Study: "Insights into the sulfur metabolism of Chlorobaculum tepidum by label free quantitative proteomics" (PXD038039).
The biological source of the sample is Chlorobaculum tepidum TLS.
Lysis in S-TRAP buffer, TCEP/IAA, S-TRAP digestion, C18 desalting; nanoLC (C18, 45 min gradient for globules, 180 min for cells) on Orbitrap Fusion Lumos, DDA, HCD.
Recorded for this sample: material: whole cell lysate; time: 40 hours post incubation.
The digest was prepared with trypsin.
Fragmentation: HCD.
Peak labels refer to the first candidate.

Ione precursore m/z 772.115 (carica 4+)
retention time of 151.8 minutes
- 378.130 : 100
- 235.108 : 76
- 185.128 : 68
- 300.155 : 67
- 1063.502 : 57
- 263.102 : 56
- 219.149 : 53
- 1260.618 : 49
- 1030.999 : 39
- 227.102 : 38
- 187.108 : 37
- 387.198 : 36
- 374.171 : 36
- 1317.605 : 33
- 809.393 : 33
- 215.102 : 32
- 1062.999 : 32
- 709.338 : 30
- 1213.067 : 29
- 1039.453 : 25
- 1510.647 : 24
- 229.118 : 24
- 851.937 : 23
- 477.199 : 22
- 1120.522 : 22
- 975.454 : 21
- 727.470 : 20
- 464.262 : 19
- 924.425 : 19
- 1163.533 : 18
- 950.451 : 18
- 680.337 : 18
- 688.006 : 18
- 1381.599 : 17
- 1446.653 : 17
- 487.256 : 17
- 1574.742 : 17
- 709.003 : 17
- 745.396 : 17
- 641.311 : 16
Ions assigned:
y3 +PDR	387.20
y6 +FM[Oxidation]K	809.39
y7 +D	924.43
y8 +D	1039.45
y12	1381.60
y13 +E	1510.65
y18^2	1063.00
y18^3	709.00
y20^2 +SN	1163.53
y21^2 +V	1213.07
b2 +AI	185.13
b3 +D	300.16
y6-CH4SO	745.40
y8-CH4SO	975.45
y13-CH4SO	1446.65
y14-CH4SO	1574.74
y18-CH4SO^2	1031.00
b12-NH3	1317.61
int. PEF	374.17
int. DFD	378.13
int. DFDV	477.20
int. PEFL	487.26
y18^3 iso1	709.34
y18^2 iso1	1063.50
Candidates, best first:
1) AIDFDVVSNPEFLKEGDAVDDFM[Oxidation]KPDR (confidence 90%)
Molecular formula: C136H205N33O47S
Calculated mass: 3084.4386 Da
Explained intensity: 60%
Cleavages seen: 11 of 26
Taxon: Chlorobaculum tepidum
Neutral mass: 3084.431 Da
Residues the ladder does not order: A1-I2, F4-V6, S8-N9, P10-K14, G16-V19, F22-K24, P25-R27